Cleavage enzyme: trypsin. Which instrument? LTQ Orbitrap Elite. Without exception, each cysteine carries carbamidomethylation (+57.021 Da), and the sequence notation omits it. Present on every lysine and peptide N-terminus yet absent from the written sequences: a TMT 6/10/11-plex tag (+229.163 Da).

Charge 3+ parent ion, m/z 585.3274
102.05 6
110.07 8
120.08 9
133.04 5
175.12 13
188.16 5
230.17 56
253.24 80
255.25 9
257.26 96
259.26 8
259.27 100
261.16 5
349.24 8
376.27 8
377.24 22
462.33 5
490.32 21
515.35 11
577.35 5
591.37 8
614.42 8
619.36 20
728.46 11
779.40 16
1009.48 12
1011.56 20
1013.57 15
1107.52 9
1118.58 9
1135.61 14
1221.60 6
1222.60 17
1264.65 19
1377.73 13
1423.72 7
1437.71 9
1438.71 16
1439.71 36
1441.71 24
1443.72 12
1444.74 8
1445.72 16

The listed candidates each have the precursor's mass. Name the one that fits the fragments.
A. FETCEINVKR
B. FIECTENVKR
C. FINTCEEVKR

(B)
Tally of matched b and y ions: 5 for A, 10 for B and 6 for C.

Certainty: 99%
Peak assignments: 102.05 imm. E | 120.08 imm. F | 133.04 imm. C(cam) | 175.12 y1 | 230.17 cleaved tag | 349.24 a1 | 377.24 b1 | 462.33 a2 | 490.32 b2 | 515.35 y2-NH3 | 591.37 a3 | 614.42 y3-NH3 | 619.36 b3 | 728.46 y4-NH3 | 779.40 b4 | 1009.48 b6 | 1118.58 y7-NH3 | 1135.61 y7 | 1222.60 b8 | 1264.65 y8 | 1377.73 y9